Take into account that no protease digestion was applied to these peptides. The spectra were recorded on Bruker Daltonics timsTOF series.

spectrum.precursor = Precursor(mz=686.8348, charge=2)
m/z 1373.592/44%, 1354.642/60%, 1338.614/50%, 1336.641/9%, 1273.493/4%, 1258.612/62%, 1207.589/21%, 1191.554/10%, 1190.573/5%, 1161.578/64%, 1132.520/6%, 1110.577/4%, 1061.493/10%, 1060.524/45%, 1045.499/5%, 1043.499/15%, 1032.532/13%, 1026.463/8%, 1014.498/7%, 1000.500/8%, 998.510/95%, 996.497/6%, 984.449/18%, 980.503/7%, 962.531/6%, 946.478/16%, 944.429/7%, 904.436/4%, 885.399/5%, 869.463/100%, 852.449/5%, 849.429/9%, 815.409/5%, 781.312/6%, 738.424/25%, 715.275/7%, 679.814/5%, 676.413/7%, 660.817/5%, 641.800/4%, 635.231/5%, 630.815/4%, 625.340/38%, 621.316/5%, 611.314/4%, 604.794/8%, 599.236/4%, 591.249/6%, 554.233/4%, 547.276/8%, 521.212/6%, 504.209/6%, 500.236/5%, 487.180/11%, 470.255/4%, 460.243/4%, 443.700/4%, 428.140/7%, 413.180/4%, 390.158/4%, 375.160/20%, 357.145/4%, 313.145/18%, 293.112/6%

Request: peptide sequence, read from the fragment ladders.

For the precursor at m/z 686.8348 in charge state 2+, the neutral mass is 1371.655 Da.

y fragments, read from the C-terminus, starting with one water and one proton (19.018):
y2 313.145: +294.127 = possibly F + F
y? 625.340: +312.195 = possibly R + R
y? 738.424: +113.084 = L/I
y? 869.463: +131.039 = M
y? 998.510: +129.047 = E
y? 1161.578: +163.068 = Y
y? 1258.612: +97.034 = P
Subtract the last y ion from the whole peptide (MH+): 114.05 = N

b series, N-terminal residue first, counted from a proton (1.007):
b? 375.160: +374.153 = a gap, not read here
b? 504.209: +129.049 = E
b? 635.231: +131.022 = M
b? 904.436: +269.205 = a mass that would fit L/I + R
b? 1060.524: +156.088 = a mass that would fit R, or G + V
b? 1207.589: +147.065 = F
The gap from the last b ion to the whole peptide (MH+, less water) is 147.06, which corresponds to F

Joining the ladders at b 904.436 and y 625.340: 156.11 = R

These singly charged ions give only part of the sequence: NPYEMLR[gap 156.088]FF. L stands for leucine or isoleucine, which have the same mass.

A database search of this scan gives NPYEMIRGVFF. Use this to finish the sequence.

GV accounts for the 156.088 gap (calc. 156.090).
Total: 1371.665 Da calculated, 1371.655 Da from the precursor.

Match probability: 99%
Ions assigned:
- 869.46: y7
- 998.51: y8
- 1161.58: y9
- 1258.61: y10
- 1060.52: b9
- 625.34: y5
- 738.42: y6
- 1207.59: b10
- 375.16: b3
- 313.15: y2
- 1043.50: b9-NH3
- 1032.53: a9
- 487.18: b4-NH3
- 980.50: y8-H2O
- 944.43: b8-NH3
- 293.11: int YE
- 504.21: b4
- 852.45: y7-NH3
- 635.23: b5
- 1190.57: b10-NH3
- 621.32: y10-NH3²⁺
- 443.70: b7-H2O²⁺
- 357.15: b3-H2O
- 904.44: b7
- 390.16: int PYE